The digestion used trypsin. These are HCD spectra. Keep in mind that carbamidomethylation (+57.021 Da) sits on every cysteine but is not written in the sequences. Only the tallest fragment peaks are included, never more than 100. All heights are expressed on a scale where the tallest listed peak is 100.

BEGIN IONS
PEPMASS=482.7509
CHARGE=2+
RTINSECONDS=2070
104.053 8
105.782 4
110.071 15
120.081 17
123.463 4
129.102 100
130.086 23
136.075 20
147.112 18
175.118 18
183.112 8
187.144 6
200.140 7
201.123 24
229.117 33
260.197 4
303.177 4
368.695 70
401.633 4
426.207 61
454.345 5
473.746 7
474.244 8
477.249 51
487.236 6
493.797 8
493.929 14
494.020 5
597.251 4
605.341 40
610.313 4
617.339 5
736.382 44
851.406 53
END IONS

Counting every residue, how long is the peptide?
The peptide has 8 residues.

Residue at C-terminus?
K = lysine.

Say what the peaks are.
147.112 y1+ +K | 260.197 y2+ +I | 477.249 y4+ +GC | 605.341 y5+ +K | 303.177 y5++ | 736.382 y6+ +M | 368.695 y6++ | 851.406 y7+ +D | 426.207 y7++ | 229.117 b2+ +ID | 129.102 y1-H2O+ | 130.086 y1-NH3+ | 201.123 a2+ | 473.746 prec-H2O++ | 104.053 immonium M

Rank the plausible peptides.
1) IDMKGCIK | 0.99

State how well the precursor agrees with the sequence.
We calculate m/z 482.7514, so the error is -0.9 ppm.

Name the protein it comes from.
CYFIP-related Rac1 interactor A (CYRIA, Q9H0Q0), residues 278 to 285 (not unique: other genes encoding it, 1).